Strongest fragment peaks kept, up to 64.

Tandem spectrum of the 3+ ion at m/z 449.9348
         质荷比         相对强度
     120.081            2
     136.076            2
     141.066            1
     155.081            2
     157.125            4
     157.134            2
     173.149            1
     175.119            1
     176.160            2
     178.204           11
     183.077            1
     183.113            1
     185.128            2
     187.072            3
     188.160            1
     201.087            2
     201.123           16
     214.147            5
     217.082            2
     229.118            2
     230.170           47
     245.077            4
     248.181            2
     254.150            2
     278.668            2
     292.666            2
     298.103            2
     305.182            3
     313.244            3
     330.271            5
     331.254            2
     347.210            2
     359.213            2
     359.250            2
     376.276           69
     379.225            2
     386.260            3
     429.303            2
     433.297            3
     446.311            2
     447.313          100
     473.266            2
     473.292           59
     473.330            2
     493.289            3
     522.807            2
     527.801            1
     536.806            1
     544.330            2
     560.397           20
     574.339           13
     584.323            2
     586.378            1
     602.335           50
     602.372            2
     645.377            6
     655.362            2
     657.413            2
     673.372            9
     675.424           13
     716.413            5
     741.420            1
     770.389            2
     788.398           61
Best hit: K(tmt)DEADLAK(tmt) - very likely
Mods: a TMT 6/10/11-plex tag on K1 and a TMT 6/10/11-plex tag on K8 | Molecular formula: C53[13C]8H104N12[15N]2O19 | Theoretical neutral mass: 1346.7811 Da | Mass error: +1.1 ppm | Intensity explained: 85% | Bonds covered: 6 of 7 | Neutral mass: 1346.783 Da
Matched peaks: y2 (447.31), y1 (376.28), b5 (788.40), b2 (473.29), b3 (602.34), tag ion (230.17), y3 (560.40), DL-CO internal (201.12), y4 (675.42), a3 (574.34), b4 (673.37), a4 (645.38), a1 (330.27), DE internal (245.08), AD internal (187.07), DE-CO internal (217.08), b3-H2O (584.32), b5-H2O (770.39), y2-H2O (429.30), y1-NH3 (359.25), LA-CO internal (157.13), b3-H2O^2+ (292.67), DL internal (229.12), b4-H2O (655.36), y4-H2O (657.41), EA internal (201.09), LA internal (185.13), EA-H2O internal (183.08)

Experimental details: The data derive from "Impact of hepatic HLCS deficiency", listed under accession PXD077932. The sample was obtained from Mus musculus. Conditions of this sample: run type: fraction series; material: liver; genotype: Hlcs floxed; time: 24 h fasted; tmt mix: eGFP-injected control and iCre-injected Hlcs liver knockout; fraction: 22. Digestion: trypsin. MS instrument: Orbitrap Fusion Lumos | fragmentation: HCD.